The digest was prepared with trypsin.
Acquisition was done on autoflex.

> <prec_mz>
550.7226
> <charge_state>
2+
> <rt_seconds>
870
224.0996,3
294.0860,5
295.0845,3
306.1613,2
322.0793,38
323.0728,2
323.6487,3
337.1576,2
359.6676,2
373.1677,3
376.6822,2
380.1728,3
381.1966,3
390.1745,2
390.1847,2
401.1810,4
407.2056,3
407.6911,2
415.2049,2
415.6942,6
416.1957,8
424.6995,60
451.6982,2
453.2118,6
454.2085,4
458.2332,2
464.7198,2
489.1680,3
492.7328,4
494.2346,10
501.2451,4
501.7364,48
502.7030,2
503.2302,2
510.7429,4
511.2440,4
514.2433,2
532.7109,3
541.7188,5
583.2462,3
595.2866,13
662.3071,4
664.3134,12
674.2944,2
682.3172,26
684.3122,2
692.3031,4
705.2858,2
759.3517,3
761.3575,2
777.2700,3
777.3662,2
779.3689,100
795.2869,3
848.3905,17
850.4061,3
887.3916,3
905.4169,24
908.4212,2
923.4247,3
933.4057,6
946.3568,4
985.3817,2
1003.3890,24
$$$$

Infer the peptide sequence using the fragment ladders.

Precursor m/z 550.7226 at 2+ works out to 1099.431 Da neutral mass.

Series: y; read from: C-terminus; start: water plus a proton (19.018):
y2 306.1613: +287.1435 = a gap consistent with M + R, or T + W
y3 407.2056: +101.0443 = T
y4 494.2346: +87.0290 = S
y5 595.2866: +101.0520 = T
y6 682.3172: +87.0306 = S
y7 779.3689: +97.0517 = P
y8 946.3568: +166.9879 = S(+79.97)
y9 1003.3890: +57.0322 = G
The gap from the last y ion to the whole peptide (MH+) is 97.05, which corresponds to P

b series, reading in from the N-terminus, initial value a proton (1.007):
b 322.0793: +321.0720 = residues left unassigned
b 795.2869: +473.2076 = residues left unassigned
Between the last b ion and the whole peptide (MH+ - H2O): 287.14 = a gap consistent with M + R, or T + W

So far the sequence reads PGS(+79.97)PSTST{287.1435}, with masses in place of the unread parts.

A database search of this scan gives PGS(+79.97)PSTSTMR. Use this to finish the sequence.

287.1435 = MR (calculated 287.142)
The whole peptide comes to 1099.437 Da, against 1099.431 measured.

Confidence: 99%
Peak identities: 306.1613 (y2); 407.2056 (y3); 494.2346 (y4); 595.2866 (y5); 682.3172 (y6); 779.3689 (y7); 390.1847 (y7(2+)); 946.3568 (y8); 1003.3890 (y9); 322.0793 (b3); 795.2869 (b8); 664.3134 (y6-H2O); 761.3575 (y7-H2O); 848.3905 (y8-H3PO4); 424.6995 (y8-H3PO4(2+)); 905.4169 (y9-H3PO4); 985.3817 (y9-H2O); 453.2118 (y9-H3PO4(2+)); 224.0996 (b3-H3PO4); 777.2700 (b8-H2O); 294.0860 (a3); 501.7364 (precursor-H3PO4(2+)); 541.7188 (precursor-H2O(2+)); 373.1677 (internal PSTS)